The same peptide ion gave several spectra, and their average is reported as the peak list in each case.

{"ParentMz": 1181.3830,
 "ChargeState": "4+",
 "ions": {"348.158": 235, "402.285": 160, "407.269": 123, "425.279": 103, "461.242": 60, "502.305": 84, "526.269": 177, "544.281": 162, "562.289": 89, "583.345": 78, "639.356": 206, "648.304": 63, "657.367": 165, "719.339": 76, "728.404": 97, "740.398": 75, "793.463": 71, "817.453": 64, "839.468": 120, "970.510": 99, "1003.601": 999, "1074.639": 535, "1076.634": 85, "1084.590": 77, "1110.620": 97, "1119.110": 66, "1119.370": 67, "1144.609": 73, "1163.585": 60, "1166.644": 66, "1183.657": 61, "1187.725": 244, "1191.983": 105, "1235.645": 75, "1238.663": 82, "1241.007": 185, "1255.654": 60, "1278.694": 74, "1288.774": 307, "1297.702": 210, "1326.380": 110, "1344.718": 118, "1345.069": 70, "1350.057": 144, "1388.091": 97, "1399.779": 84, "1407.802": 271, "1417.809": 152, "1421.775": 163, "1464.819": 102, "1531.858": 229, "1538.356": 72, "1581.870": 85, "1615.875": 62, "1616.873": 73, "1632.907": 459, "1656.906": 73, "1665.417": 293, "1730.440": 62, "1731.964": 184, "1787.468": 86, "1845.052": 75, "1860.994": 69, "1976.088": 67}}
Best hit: SYPITIASGLFNEPASFLPLKSGEQVMLVTNETLAPLYLDKVR
Assignment confidence: near certain
PTMs: none
Elemental formula: C217H345N51O64S
Calculated monoisotopic mass: 4721.5030 Da
Matched intensity: 64%
Cleavages seen: 22 of 42
Source protein: 3-dehydroquinate synthase (aroB, P07639)
Taxon: Escherichia coli
Ions assigned: 402.29 (y3); 793.46 (y6); 1003.60 (y8); 502.31 (y8 2+); 1074.64 (y9); 1187.73 (y10); 1288.77 (y11); 1417.81 (y12); 1531.86 (y13); 1632.91 (y14); 1731.96 (y15); 1845.05 (y16); 1976.09 (y17); 1166.64 (y20 2+); 1238.66 (y22 2+); 1407.80 (y25 2+); 1616.87 (y29 2+); 1665.42 (y30 2+); 1110.62 (y30 3+); 1326.38 (y36 3+); 1350.06 (y37 3+); 348.16 (b3); 461.24 (b4); 562.29 (b5); 1615.88 (y14-NH3); 1656.91 (y30-NH3 2+); 544.28 (b5-H2O); 657.37 (b6-H2O); 728.40 (b7-H2O); 425.28 (PITI internal); 583.35 (PITIAS internal)

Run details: The sample material stems from Escherichia coli. Acquired with HCD fragmentation.